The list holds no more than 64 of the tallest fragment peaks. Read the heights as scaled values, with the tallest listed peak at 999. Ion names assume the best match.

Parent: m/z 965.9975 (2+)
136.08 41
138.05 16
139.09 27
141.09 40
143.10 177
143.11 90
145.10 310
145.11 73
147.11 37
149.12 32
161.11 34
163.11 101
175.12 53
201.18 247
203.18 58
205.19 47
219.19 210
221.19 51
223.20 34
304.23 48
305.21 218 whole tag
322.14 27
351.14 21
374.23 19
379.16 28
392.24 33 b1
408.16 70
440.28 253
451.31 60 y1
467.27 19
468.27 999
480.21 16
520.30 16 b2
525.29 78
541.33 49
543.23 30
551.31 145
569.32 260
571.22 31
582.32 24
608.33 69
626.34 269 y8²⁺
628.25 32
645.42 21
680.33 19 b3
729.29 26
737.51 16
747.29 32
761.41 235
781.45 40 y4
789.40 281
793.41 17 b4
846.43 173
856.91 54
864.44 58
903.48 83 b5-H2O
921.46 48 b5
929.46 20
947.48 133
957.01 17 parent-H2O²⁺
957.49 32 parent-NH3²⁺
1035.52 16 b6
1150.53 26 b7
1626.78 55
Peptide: [iTRAQ8plex]-SQC[Carbamidomethyl]LQNN[Deamidated]GIC[Carbamidomethyl]K[iTRAQ8plex] [fairly confident, 85%]
Molecular formula: C65[13C]14H135N23[15N]2O26S2; Theoretical neutral mass: 1929.9862 Da; Explained intensity: 15%; Protein's organism: Penaeus vannamei; Residues whose order the peaks leave open: G8-C10

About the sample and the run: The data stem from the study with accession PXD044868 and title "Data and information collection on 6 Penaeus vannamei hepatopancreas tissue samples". The material is from Penaeus vannamei. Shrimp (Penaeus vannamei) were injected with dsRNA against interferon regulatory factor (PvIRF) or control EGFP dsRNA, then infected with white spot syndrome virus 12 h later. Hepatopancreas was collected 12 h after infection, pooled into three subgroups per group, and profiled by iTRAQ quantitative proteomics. Conditions of this sample: material: hepatopancreas; treatment: white spot syndrome virus infection; time: 12 h post infection. Proteins were proteolysed with trypsin. What were the spectra measured on? Q Exactive HF.